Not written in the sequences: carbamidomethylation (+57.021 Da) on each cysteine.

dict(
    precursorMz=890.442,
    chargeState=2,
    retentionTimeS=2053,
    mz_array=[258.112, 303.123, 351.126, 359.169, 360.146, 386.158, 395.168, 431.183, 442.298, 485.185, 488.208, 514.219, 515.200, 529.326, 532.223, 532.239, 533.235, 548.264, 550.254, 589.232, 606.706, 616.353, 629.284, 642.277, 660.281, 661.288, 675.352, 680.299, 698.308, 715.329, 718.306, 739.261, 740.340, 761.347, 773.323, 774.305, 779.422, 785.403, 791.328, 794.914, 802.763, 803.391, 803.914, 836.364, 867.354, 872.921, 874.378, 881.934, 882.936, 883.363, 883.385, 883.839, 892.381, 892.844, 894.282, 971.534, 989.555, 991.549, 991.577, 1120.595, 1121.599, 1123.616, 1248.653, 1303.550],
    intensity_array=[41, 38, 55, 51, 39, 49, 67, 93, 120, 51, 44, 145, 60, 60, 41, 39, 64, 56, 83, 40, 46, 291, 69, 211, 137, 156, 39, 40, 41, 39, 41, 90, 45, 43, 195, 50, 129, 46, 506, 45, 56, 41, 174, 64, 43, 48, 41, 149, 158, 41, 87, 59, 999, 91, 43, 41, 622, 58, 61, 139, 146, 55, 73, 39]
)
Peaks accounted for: 303.12 = b3; 360.15 = b4; 431.18 = b5; 442.30 = y4; 514.22 = b6-H2O; 515.20 = b6-NH3; 529.33 = y5; 548.26 = int(PLYSS); 616.35 = y6; 642.28 = b7-H2O; 660.28 = b7; 675.35 = y12(2+); 773.32 = b8-H2O; 774.31 = b8-NH3; 779.42 = y7; 791.33 = b8; 881.93 = parent-NH3(2+); 989.56 = y9; 1120.60 = y10; 1121.60 = y10+i; 1248.65 = y11
Possible identities:
- SSQGATQMPLYSSPVVK - 0.99
PTMs: none
Cleavages seen: 10 of 16
Order not shown by the fragments: S1-Q3, P9-L10, P14-K17

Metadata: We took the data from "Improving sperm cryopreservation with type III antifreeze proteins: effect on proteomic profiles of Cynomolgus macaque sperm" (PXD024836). Sample details: organism: Macaca fascicularis; material: sperm. The peptides result from digestion with trypsin. Instrument of acquisition: timsTOF Pro.